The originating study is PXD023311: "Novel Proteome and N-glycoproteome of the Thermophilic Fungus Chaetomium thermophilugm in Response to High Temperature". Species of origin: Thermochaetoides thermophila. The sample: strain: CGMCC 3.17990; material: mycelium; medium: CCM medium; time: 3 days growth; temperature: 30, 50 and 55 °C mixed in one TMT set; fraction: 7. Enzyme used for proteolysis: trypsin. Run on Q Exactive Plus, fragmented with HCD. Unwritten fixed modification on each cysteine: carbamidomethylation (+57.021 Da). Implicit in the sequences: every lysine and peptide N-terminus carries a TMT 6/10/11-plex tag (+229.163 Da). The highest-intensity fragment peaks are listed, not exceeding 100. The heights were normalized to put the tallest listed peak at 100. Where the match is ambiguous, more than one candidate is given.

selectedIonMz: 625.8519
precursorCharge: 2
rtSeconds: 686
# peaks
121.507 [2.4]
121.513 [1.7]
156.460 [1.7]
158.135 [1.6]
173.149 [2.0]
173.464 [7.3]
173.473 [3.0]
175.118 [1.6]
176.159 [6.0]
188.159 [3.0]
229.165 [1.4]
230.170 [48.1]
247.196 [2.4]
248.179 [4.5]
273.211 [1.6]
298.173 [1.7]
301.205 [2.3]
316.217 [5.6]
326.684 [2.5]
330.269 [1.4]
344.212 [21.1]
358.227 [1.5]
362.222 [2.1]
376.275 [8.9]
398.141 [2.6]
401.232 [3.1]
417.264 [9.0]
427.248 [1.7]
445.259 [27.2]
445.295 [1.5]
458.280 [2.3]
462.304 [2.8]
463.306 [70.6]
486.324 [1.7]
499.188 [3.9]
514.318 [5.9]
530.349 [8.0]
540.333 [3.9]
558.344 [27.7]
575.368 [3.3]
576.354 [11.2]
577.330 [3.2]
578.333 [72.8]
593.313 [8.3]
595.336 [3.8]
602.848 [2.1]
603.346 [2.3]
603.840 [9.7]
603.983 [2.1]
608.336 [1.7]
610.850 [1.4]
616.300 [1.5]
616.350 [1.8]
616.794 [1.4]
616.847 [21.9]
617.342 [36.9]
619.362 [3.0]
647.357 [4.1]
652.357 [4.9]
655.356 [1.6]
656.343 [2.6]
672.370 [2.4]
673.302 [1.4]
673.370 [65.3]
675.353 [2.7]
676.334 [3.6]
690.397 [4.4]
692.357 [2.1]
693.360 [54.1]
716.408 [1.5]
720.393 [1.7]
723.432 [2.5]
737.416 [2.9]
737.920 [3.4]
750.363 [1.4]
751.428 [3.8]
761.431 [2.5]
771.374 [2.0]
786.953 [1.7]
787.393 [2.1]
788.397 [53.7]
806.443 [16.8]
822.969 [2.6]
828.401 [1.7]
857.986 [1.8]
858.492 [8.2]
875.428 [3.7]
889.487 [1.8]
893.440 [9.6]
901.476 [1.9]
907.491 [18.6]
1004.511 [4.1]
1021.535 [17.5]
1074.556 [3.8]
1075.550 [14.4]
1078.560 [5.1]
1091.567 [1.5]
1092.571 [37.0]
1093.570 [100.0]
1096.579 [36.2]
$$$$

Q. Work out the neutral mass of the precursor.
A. With 1.00728 as the proton mass, (m/z − 1.00728) × 2 = 1249.689 Da.

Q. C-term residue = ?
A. K = lysine.

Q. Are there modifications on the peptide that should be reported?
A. Reportable modification: yes; deamidation on N4.

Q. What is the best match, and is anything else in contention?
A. NTLN[+0.9840]DSK - firm, 99%

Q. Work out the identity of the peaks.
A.
- cleaved tag, 230.170
- a1+, 316.217
- b1+, 344.212
- y1+, 376.275
- a2+, 417.264
- b2-H2O+, 427.248
- b2+, 445.259
- y2-H2O+, 445.295
- y2+, 463.306
- a3+, 530.349
- b3-H2O+, 540.333
- b3+, 558.344
- y3+, 578.333
- precursor-H2O++, 616.847
- precursor-NH3++, 617.342
- b4-H2O+, 655.356
- b4-NH3+, 656.343
- b4+, 673.370
- y4-H2O+, 675.353
- y4-NH3+, 676.334
- y4+, 693.360
- b5-NH3+, 771.374
- b5+, 788.397
- y5+, 806.443
- b6+, 875.428
- y6-H2O+, 889.487
- y6+, 907.491

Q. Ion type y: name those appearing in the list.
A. y1, y2, y3, y4, y5 and y6.

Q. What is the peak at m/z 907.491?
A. The peak at m/z 907.491 is y6+: the last 6 residues (TLNDSK), charge 1+.

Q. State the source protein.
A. Heat shock protein 70-like protein (CTHT_0007430, G0RYP6, Chaetomium thermophilum), residues 550 to 556.

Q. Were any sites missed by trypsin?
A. Zero missed sites.